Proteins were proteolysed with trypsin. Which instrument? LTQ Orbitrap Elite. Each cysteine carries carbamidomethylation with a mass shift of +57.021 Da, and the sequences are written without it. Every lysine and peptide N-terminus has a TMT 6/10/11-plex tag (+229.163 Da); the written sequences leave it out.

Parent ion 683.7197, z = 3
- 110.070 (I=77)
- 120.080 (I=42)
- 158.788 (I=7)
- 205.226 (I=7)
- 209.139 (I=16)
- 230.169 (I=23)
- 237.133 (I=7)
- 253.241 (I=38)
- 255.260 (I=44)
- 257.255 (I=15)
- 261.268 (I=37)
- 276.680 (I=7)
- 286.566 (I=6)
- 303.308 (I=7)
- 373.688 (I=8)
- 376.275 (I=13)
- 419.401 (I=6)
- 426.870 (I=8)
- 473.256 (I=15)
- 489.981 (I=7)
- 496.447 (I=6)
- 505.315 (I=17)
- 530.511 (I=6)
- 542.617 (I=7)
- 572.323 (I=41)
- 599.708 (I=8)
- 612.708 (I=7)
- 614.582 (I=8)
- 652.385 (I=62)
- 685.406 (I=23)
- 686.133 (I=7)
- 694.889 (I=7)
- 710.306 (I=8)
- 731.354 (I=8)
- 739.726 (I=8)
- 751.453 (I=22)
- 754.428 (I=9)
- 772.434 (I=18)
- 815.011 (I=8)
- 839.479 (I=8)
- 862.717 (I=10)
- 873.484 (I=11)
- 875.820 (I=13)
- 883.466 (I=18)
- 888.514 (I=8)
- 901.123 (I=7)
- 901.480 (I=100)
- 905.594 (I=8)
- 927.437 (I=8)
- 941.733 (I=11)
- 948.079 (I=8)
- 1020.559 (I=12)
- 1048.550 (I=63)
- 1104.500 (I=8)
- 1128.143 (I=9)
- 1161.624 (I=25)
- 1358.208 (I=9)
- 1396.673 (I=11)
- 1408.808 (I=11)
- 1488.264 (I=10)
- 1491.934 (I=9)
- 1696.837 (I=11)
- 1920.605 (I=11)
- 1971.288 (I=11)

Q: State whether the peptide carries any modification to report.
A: No, there is none to report.

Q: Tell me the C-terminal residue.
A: K, that is, lysine.

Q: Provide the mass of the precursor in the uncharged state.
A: 2048.137 Da. Working: subtract the proton mass 1.00728 from the m/z, then multiply by 3.

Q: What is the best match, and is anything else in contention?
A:
  DQVLSEFLHVFEK 99%

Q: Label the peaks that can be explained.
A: y1 +K at 376.275, y2 +E at 505.315, y3 +F at 652.385, y4 +V at 751.453, y5 +H at 888.514, b2 +DQ at 473.256, b3 +V at 572.323, b4 +L at 685.406, b5 +S at 772.434, b6 +E at 901.480, b7 +F at 1048.550, b8 +L at 1161.624, b5-H2O at 754.428, b6-H2O at 883.466, a6 at 873.484, a7 at 1020.559, int. HV-CO at 209.139, int. HV at 237.133, Imm-H at 110.070, Imm-F at 120.080, whole tag at 230.169